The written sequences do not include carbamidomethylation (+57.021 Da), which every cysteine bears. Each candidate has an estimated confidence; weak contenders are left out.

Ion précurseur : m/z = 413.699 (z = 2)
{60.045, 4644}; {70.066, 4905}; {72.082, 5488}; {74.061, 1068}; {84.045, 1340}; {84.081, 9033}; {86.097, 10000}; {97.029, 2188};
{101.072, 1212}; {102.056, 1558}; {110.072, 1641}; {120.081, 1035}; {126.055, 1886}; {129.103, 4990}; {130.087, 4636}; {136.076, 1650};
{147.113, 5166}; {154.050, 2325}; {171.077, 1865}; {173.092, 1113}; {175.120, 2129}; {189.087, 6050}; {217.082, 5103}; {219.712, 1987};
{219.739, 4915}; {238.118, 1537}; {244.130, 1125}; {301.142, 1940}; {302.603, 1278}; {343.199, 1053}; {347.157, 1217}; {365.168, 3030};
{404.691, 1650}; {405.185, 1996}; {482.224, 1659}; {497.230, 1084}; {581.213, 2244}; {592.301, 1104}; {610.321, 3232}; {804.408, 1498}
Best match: SEIDNVK + a sodium ion in place of a proton (+21.982 Da) (site open) [90%]
Precursor neutral mass: 825.383 Da
Marked peaks: 147.113 is y1, 497.230 is y4, 610.321 is y5, 217.082 is b2, 581.213 is b5, 129.103 is y1-H2O, 130.087 is y1-NH3, 343.199 is y3-NH3, 592.301 is y5-H2O, 60.045 is a1, 189.087 is a2, 404.691 is precursor-H2O 2+, 405.185 is precursor-NH3 2+, 72.082 is imm. V, 84.045 is imm. E-H2O, 84.081 is imm. K-NH3, 86.097 is imm. L/I, 102.056 is imm. E

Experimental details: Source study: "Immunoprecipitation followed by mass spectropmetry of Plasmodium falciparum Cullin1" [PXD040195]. The sample originates from Plasmodium falciparum 3D7. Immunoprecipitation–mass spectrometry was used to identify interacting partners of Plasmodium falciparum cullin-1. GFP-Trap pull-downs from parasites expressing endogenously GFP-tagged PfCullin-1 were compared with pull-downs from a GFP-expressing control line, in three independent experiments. Sample details: material: parasite lysate (asexual erythrocytic stages); genotype: PfCullin-1 GFP knock-in; treatment: GFP-Trap immunoprecipitation; time: asynchronous culture; medium: RPMI 1640-albumax with human erythrocytes; extract: GFP-Trap eluate, in-gel tryptic digest. The protease here was trypsin. Fragmentation: HCD; instrument: Q Exactive HF.